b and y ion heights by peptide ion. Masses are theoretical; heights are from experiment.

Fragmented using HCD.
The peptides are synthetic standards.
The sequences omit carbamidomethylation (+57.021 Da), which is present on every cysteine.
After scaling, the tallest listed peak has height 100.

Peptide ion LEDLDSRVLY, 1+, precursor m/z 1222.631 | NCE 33
x 1041.557 relInt 12 ion b9
x 980.505 relInt 15 ion y8
x 928.473 relInt 10 ion b8
x 865.478 relInt 40 ion y7
x 829.405 relInt 15 ion b7
x 752.394 relInt 4 ion y6
x 637.367 relInt 100 ion y5
x 586.272 relInt 5 ion b5
x 550.335 relInt 3 ion y4
x 471.245 relInt 3 ion b4
x 358.161 relInt 7 ion b3
x 243.134 relInt 2 ion b2

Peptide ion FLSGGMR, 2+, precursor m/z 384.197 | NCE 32
x 620.318 relInt 17 ion y6
x 507.234 relInt 100 ion y5
x 420.202 relInt 10 ion y4
x 363.181 relInt 1 ion y3
x 261.160 relInt 6 ion b2
x 175.119 relInt 18 ion y1

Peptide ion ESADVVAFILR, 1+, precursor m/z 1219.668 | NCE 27
x 1090.625 relInt 20 ion y10
x 1045.556 relInt 2 ion b10
x 932.472 relInt 10 ion b9
x 819.388 relInt 12 ion b8
x 817.529 relInt 100 ion y7
x 718.461 relInt 3 ion y6
x 672.320 relInt 8 ion b7
x 619.393 relInt 3 ion y5
x 601.283 relInt 6 ion b6
x 548.355 relInt 4 ion y4
x 502.214 relInt 6 ion b5
x 403.146 relInt 1 ion b4
x 401.287 relInt 2 ion y3
x 288.203 relInt 4 ion y2
x 175.119 relInt 22 ion y1

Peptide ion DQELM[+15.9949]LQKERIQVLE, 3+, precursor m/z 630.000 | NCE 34
x 1255.737 relInt 10 ion y10
x 1142.653 relInt 12 ion y9
x 1014.594 relInt 13 ion y8
x 886.499 relInt 10 ion y7
x 870.969 relInt 3 ion b14^2
x 822.953 relInt 20 ion y13^2
x 814.427 relInt 37 ion b13^2
x 764.893 relInt 63 ion b12^2
x 758.432 relInt 14 ion y12^2
x 746.339 relInt 5 ion b6
x 701.890 relInt 11 ion y11^2
x 700.864 relInt 11 ion b11^2
x 644.322 relInt 14 ion b10^2
x 633.255 relInt 12 ion b5
x 628.372 relInt 18 ion y10^2
x 571.830 relInt 6 ion y9^2
x 486.219 relInt 16 ion b4
x 373.135 relInt 39 ion b3
x 261.145 relInt 47 ion y2
x 244.093 relInt 76 ion b2
x 148.060 relInt 100 ion y1

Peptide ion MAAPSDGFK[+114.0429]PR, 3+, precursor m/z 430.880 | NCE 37
x 1017.511 relInt 11 ion y8
x 920.458 relInt 85 ion y7
x 833.426 relInt 44 ion y6
x 718.399 relInt 74 ion y5
x 661.378 relInt 22 ion y4
x 514.310 relInt 45 ion y3
x 509.259 relInt 13 ion y8^2
x 458.207 relInt 5 ion b5
x 359.703 relInt 2 ion y5^2
x 274.122 relInt 17 ion b3
x 272.172 relInt 100 ion y2
x 257.658 relInt 2 ion y3^2
x 203.085 relInt 40 ion b2
x 175.119 relInt 59 ion y1
x 136.589 relInt 4 ion y2^2

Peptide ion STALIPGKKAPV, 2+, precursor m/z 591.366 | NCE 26
x 993.646 relInt 3 ion y10
x 967.594 relInt 16 ion b10
x 922.608 relInt 3 ion y9
x 896.556 relInt 3 ion b9
x 809.524 relInt 15 ion y8
x 696.440 relInt 100 ion y7
x 599.388 relInt 3 ion y6
x 497.326 relInt 7 ion y10^2
x 486.292 relInt 16 ion b5
x 461.808 relInt 3 ion y9^2
x 414.271 relInt 2 ion y4
x 405.266 relInt 3 ion y8^2
x 373.208 relInt 52 ion b4
x 348.724 relInt 4 ion y7^2
x 286.176 relInt 3 ion y3
x 260.124 relInt 15 ion b3
x 215.139 relInt 20 ion y2
x 189.087 relInt 2 ion b2

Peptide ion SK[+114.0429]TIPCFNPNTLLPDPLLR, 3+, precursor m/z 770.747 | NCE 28
x 1600.815 relInt 2 ion b13
x 1487.731 relInt 1 ion b12
x 1374.647 relInt 2 ion b11
x 1362.774 relInt 1 ion y12
x 1248.731 relInt 9 ion y11
x 1151.678 relInt 3 ion y10
x 1062.504 relInt 15 ion b8
x 1037.635 relInt 9 ion y9
x 948.461 relInt 4 ion b7
x 940.509 relInt 1 ion y16^2
x 936.588 relInt 16 ion y8
x 883.967 relInt 15 ion y15^2
x 823.504 relInt 28 ion y7
x 801.392 relInt 5 ion b6
x 800.911 relInt 2 ion b13^2
x 744.369 relInt 6 ion b12^2
x 710.420 relInt 100 ion y6
x 687.827 relInt 10 ion b11^2
x 681.891 relInt 1 ion y12^2
x 641.362 relInt 1 ion b5
x 637.303 relInt 2 ion b10^2
x 624.869 relInt 12 ion y11^2
x 613.367 relInt 3 ion y5
x 544.309 relInt 26 ion b4
x 498.340 relInt 42 ion y4
x 431.225 relInt 5 ion b3
x 412.255 relInt 4 ion y7^2
x 355.713 relInt 12 ion y6^2
x 330.177 relInt 6 ion b2
x 175.119 relInt 3 ion y1

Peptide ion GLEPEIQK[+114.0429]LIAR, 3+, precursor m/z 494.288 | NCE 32
x 1084.647 relInt 19 ion y8
x 955.605 relInt 39 ion y7
x 842.521 relInt 49 ion y6
x 714.462 relInt 38 ion y5
x 639.335 relInt 1 ion b6
x 618.353 relInt 4 ion b10^2
x 591.354 relInt 100 ion y9^2
x 542.827 relInt 2 ion y8^2
x 478.306 relInt 10 ion y7^2
x 472.324 relInt 41 ion y4
x 421.764 relInt 4 ion y6^2
x 359.240 relInt 39 ion y3
x 357.735 relInt 7 ion y5^2
x 300.155 relInt 5 ion b3
x 246.156 relInt 32 ion y2
x 175.119 relInt 14 ion y1
x 171.113 relInt 49 ion b2

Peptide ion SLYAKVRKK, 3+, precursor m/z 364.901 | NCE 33
x 892.573 relInt 3 ion y7
x 729.509 relInt 76 ion y6
x 658.472 relInt 86 ion y5
x 530.377 relInt 100 ion y4
x 503.332 relInt 5 ion y8^2
x 446.790 relInt 76 ion y7^2
x 431.309 relInt 17 ion y3
x 365.258 relInt 64 ion y6^2
x 329.740 relInt 39 ion y5^2
x 275.208 relInt 5 ion y2
x 265.692 relInt 3 ion y4^2
x 201.123 relInt 15 ion b2
x 147.113 relInt 15 ion y1

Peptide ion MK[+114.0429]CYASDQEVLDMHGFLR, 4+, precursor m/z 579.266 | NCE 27
x 1216.614 relInt 9 ion y10
x 1087.572 relInt 18 ion y9
x 988.503 relInt 48 ion y8
x 875.419 relInt 46 ion y7
x 855.349 relInt 20 ion b6
x 773.870 relInt 60 ion y13^2
x 768.317 relInt 46 ion b5
x 760.392 relInt 29 ion y6
x 730.354 relInt 48 ion y12^2
x 697.280 relInt 35 ion b4
x 672.840 relInt 33 ion y11^2
x 629.352 relInt 36 ion y5
x 608.811 relInt 74 ion y10^2
x 544.289 relInt 93 ion y9^2
x 534.216 relInt 15 ion b3
x 494.755 relInt 100 ion y8^2
x 492.293 relInt 40 ion y4
x 487.238 relInt 9 ion y12^3
x 485.691 relInt 10 ion b7^2
x 438.213 relInt 44 ion y7^2
x 435.271 relInt 7 ion y3
x 428.178 relInt 13 ion b6^2
x 384.662 relInt 18 ion b5^2
x 380.700 relInt 30 ion y6^2
x 374.186 relInt 11 ion b2
x 315.180 relInt 15 ion y5^2
x 175.119 relInt 17 ion y1

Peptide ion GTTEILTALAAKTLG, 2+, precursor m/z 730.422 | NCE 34
x 1271.721 relInt 24 ion b13
x 1200.720 relInt 3 ion y12
x 1071.677 relInt 12 ion y11
x 1042.578 relInt 6 ion b11
x 971.541 relInt 10 ion b10
x 958.593 relInt 50 ion y10
x 900.504 relInt 12 ion b9
x 845.509 relInt 55 ion y9
x 787.420 relInt 11 ion b8
x 744.461 relInt 33 ion y8
x 716.383 relInt 7 ion b7
x 673.424 relInt 43 ion y7
x 615.335 relInt 16 ion b6
x 560.340 relInt 54 ion y6
x 502.251 relInt 55 ion b5
x 489.303 relInt 66 ion y5
x 418.266 relInt 88 ion y4
x 389.167 relInt 100 ion b4
x 290.171 relInt 17 ion y3
x 260.124 relInt 12 ion b3
x 189.123 relInt 35 ion y2
x 159.076 relInt 22 ion b2

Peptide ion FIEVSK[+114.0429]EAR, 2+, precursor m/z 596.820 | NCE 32
x 1045.564 relInt 7 ion y8
x 932.480 relInt 100 ion y7
x 803.437 relInt 39 ion y6
x 704.369 relInt 43 ion y5
x 617.337 relInt 8 ion y4
x 523.285 relInt 2 ion y8^2
x 489.271 relInt 2 ion b4
x 390.202 relInt 15 ion b3
x 375.199 relInt 7 ion y3
x 352.688 relInt 2 ion y5^2
x 261.160 relInt 26 ion b2
x 246.156 relInt 4 ion y2
x 175.119 relInt 5 ion y1